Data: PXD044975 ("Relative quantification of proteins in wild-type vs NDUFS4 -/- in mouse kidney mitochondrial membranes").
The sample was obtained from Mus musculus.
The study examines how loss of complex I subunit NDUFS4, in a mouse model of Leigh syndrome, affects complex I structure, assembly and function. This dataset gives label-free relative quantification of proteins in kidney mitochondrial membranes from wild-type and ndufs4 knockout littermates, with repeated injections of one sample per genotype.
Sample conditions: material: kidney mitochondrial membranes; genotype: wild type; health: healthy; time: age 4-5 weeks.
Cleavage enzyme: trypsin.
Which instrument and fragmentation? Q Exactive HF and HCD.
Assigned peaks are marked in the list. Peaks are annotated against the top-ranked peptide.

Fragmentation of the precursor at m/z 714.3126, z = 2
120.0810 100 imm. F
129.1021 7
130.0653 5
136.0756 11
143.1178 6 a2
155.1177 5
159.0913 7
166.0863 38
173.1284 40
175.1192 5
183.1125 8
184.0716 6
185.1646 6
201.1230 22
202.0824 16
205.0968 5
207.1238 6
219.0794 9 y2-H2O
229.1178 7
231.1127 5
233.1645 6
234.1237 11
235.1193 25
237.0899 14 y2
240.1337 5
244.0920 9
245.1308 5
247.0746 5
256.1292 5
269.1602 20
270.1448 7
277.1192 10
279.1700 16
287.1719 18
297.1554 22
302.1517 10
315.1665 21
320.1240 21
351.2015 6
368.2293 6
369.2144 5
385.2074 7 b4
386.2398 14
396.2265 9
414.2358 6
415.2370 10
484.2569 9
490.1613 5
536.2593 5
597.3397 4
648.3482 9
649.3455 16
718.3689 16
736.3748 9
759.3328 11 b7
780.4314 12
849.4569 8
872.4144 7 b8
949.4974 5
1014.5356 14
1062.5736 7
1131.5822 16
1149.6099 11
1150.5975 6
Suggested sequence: LGVDQMDLFGDMS
Conf.: 80%
Lower-ranked matches: another sequence or form (prob. 20%)
Measured neutral mass: 1426.611 Da